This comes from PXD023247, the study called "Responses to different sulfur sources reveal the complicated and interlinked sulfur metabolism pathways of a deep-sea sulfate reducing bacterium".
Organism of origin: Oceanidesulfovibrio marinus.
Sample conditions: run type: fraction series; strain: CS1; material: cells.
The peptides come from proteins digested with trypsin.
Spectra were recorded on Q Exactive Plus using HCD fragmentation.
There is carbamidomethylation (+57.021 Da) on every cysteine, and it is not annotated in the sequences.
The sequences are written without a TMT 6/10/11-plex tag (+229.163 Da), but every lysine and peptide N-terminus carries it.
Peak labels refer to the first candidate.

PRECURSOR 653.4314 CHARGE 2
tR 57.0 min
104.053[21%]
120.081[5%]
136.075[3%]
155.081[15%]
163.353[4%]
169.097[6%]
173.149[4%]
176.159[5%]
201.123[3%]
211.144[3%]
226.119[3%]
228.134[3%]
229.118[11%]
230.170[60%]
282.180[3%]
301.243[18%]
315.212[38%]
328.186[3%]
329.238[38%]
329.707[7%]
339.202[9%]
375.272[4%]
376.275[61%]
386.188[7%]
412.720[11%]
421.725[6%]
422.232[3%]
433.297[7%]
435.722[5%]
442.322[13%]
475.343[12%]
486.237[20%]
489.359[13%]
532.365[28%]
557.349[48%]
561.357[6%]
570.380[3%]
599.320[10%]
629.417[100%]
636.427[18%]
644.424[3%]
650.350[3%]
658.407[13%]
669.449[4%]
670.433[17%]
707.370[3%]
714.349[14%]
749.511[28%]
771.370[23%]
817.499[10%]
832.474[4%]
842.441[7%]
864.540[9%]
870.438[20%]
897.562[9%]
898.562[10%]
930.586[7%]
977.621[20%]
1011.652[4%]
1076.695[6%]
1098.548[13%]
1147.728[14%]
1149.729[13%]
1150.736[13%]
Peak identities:
y(1) +K 376.275
y(2) +L 489.359
y(3) +F 636.427
y(4) +I 749.511
y(5) +D 864.540
y(6) +L 977.621
b(1) +V 329.238
b(2) +L 442.322
b(3) +D 557.349
b(4) +I 670.433
b(5) +F 817.499
b(6) +L 930.586
a(1) 301.243
parent-H2O^2+ 644.424
imm F 120.081
whole tag 230.170
ID: VLDIFLK [very high, 98%]
Monoisotopic mass: 1304.8474 Da
Precursor mass error: +0.7 ppm
Explained intensity: 41%
Cleavages seen: 6 of 6
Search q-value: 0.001
Neutral mass: 1304.848 Da
Termini: one end was not made by the enzyme
Order not fixed by the main ion series: none